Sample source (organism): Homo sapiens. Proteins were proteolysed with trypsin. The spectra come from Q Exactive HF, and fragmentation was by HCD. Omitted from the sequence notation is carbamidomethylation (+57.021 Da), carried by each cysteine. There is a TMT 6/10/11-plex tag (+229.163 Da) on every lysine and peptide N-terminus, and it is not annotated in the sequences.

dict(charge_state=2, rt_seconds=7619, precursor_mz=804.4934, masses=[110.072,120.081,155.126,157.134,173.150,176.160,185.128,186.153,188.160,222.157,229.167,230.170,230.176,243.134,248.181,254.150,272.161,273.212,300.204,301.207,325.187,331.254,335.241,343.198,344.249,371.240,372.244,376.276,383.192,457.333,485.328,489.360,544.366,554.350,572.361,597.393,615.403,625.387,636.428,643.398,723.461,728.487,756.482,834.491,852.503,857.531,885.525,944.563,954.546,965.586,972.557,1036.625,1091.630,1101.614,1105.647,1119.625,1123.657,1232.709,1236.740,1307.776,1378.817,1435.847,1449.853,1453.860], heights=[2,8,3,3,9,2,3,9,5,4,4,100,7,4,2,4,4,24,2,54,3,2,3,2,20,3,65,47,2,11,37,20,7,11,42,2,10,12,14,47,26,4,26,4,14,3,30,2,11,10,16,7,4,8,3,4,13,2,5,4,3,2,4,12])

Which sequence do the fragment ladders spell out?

Since the precursor at m/z 804.4934 has charge 2+, its neutral mass is 1606.972 Da.

y ions, from the C-terminus, starting at water plus a proton (19.018):
y1 376.276: +357.258 = K(+229.16)
y2 489.360: +113.084 = L/I
y3 636.428: +147.068 = F
y4 723.461: +87.033 = S
y5 852.503: +129.042 = E
y6 965.586: +113.083 = L/I
y7 1036.625: +71.039 = A
y8 1123.657: +87.032 = S
y9 1236.740: +113.083 = L/I
y10 1307.776: +71.036 = A
MH+ - last y ion: 300.20 = A with the terminal +229.16

From the N-terminus, the b series, with one proton (1.007) as its origin:
b1 301.207: +300.200 = A with the terminal +229.16
b2 372.244: +71.037 = A
b3 485.328: +113.084 = L/I
b4 572.361: +87.033 = S
b5 643.398: +71.037 = A
b6 756.482: +113.084 = L/I
b7 885.525: +129.043 = E
b8 972.557: +87.032 = S
b9 1119.625: +147.068 = F
b10 1232.709: +113.084 = L/I
From the last b ion to the whole peptide (MH+ - H2O): 357.26 = K(+229.16)

The matching peptide is AALSALESFLK; 1606.970 Da is its calculated mass. These steps cannot tell L from I.

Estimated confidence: 99%
Annotation:
ion	m/z
F immonium	120.081
internal AL-CO	157.134
internal AL	185.128
whole tag	230.170
internal LE	243.134
internal ALS-H2O	254.150
internal ALS	272.161
a1	273.212
b1	301.207
internal ALSA	343.198
a2	344.249
b2	372.244
y1	376.276
a3	457.333
b3	485.328
y2	489.360
a4	544.366
b4-H2O	554.350
b4	572.361
a5	615.403
b5-H2O	625.387
y3	636.428
b5	643.398
y4	723.461
a6	728.487
b6	756.482
y5-H2O	834.491
y5	852.503
a7	857.531
b7	885.525
a8	944.563
b8-H2O	954.546
y6	965.586
b8	972.557
y7	1036.625
a9	1091.630
b9-H2O	1101.614
y8-H2O	1105.647
b9	1119.625
y8	1123.657
b10	1232.709
y9	1236.740
y10	1307.776